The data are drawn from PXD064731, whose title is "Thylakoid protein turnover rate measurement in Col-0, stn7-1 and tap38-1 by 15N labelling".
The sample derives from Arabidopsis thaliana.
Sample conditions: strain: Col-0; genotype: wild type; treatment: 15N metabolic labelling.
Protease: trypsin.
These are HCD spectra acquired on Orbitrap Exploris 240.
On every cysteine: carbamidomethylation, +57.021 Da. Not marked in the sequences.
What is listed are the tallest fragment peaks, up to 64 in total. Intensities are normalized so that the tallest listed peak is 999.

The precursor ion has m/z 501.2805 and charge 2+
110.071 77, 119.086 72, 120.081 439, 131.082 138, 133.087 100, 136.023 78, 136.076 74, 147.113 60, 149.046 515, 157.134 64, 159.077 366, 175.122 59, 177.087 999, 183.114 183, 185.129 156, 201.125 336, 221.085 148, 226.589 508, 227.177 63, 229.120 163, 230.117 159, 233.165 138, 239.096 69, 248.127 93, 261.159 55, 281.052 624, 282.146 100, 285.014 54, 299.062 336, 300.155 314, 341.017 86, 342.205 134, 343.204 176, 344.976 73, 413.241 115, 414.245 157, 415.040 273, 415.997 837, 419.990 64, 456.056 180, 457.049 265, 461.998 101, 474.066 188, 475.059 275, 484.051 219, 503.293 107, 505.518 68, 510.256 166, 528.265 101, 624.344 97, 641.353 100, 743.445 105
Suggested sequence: EVALDILASA
Reliability: very strong
Molecular formula: C44H76N10O16
Theoretical neutral mass: 1000.5441 Da
Precursor error: +2.4 ppm
Matched intensity: 32%
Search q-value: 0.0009
Neutral mass: 1000.546 Da
Stretches of unproven order: E1-V2, S9-A10
Fragment ions: 159.077: y2-H2O; 177.087: y2; 201.125: a2; 229.120: b2; 230.117: y3-H2O; 248.127: y3; 282.146: b3-H2O; 300.155: b3; 342.205: internal LDI; 343.204: y4-H2O; 413.241: b4; 510.256: b5-H2O; 528.265: b5; 641.353: b6